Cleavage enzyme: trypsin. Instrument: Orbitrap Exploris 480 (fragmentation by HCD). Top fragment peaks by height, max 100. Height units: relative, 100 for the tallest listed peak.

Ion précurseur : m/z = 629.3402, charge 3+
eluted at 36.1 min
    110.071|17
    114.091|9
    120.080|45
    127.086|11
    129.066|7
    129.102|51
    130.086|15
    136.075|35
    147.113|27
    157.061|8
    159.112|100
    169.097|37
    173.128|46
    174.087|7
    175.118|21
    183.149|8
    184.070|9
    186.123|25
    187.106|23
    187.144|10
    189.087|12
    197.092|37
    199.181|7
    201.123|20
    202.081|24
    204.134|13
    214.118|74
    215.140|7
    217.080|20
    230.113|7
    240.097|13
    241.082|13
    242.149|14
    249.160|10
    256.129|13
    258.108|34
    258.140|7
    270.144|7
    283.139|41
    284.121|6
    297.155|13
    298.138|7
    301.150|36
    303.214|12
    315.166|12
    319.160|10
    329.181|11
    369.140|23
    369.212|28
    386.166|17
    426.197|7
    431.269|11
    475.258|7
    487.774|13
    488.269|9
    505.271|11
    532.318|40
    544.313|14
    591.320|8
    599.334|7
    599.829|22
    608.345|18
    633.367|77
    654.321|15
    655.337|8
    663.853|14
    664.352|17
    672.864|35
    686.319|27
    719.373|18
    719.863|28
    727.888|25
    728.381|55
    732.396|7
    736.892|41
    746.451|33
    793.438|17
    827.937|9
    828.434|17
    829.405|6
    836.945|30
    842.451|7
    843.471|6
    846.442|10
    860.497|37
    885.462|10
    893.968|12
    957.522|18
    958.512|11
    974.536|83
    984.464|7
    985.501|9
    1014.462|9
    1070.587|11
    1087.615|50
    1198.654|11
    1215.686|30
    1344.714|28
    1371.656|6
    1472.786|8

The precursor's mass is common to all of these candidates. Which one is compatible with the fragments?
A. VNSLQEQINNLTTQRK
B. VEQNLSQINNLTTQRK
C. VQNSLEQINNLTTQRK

Option A: VNSLQEQINNLTTQRK.

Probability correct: 99%
Explained peaks: 129.102 = y1-H2O, 130.086 = y1-NH3, 147.113 = y1, 173.128 = internal SL-CO, 174.087 = internal NS-CO, 184.070 = internal NS-H2O, 186.123 = a2, 187.144 = internal LT-CO, 197.092 = b2-NH3, 201.123 = internal SL, 202.081 = internal NS, 214.118 = b2, 215.140 = internal LT, 230.113 = internal TQ, 240.097 = internal QE-H2O, 242.149 = internal LQ, 258.108 = internal QE, 283.139 = b3-H2O, 284.121 = b3-NH3, 297.155 = internal NSL-H2O, 301.150 = b3, 303.214 = y2, 315.166 = internal NSL, 329.181 = internal SLQ, 386.166 = internal QEQ, 431.269 = y3, 487.774 = y8(2+), 532.318 = y4, 544.313 = y9(2+), 599.334 = y10-H2O(2+), 599.829 = y10-NH3(2+), 608.345 = y10(2+), 633.367 = y5, 654.321 = b6-NH3, 663.853 = y11-H2O(2+), 664.352 = y11-NH3(2+), 672.864 = y11(2+), 727.888 = y12-H2O(2+), 728.381 = y12-NH3(2+), 736.892 = y12(2+), 746.451 = y6, 793.438 = y13(2+), 827.937 = y14-H2O(2+), 828.434 = y14-NH3(2+), 836.945 = y14(2+), 843.471 = y7-NH3, 860.497 = y7, 885.462 = y15-NH3(2+), 893.968 = y15(2+), 957.522 = y8-NH3, 974.536 = y8, 1070.587 = y9-NH3, 1087.615 = y9, 1198.654 = y10-NH3, 1215.686 = y10, 1344.714 = y11, 1472.786 = y12